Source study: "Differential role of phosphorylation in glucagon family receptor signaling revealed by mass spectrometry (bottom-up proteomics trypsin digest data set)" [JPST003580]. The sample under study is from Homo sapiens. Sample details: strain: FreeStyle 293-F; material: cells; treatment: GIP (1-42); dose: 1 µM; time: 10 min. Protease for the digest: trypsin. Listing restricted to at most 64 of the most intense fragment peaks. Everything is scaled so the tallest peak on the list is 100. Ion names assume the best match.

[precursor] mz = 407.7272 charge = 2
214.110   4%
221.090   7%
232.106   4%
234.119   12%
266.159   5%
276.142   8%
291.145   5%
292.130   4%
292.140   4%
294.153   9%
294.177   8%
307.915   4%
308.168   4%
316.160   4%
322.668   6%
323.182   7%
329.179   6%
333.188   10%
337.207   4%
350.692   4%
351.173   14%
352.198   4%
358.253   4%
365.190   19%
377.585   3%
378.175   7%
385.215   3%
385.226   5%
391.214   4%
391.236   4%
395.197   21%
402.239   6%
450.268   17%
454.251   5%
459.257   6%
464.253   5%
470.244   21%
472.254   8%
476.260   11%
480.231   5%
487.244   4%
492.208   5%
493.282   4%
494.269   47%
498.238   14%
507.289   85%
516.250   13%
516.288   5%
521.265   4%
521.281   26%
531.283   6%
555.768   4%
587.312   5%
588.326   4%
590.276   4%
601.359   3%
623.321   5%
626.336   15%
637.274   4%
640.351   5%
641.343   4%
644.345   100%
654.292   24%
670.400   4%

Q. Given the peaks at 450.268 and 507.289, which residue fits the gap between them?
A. The distance between the peaks is 57.021, which fits the residue mass of glycine (G), 57.021.

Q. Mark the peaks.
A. 294.177: y2 +FK; 450.268: y4 +VG; 507.289: y5 +G; 644.345: y6 +H; 308.168: b2 +[+57.0215]-IH; 365.190: b3 +G; 464.253: b4 +V; 521.281: b5 +G; 333.188: y3-H2O; 493.282: a5; 294.153: internal HGV; 351.173: internal HGVG

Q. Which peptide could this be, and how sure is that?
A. [+57.0215]-IHGVGFK, good

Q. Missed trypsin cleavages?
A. No.

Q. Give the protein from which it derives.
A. Large ribosomal subunit protein eL31 (RPL31, P62899), residues 33 to 39.

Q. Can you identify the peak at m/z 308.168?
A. It is b2 at m/z 308.168: the first 2 residues (IH), charge 1+.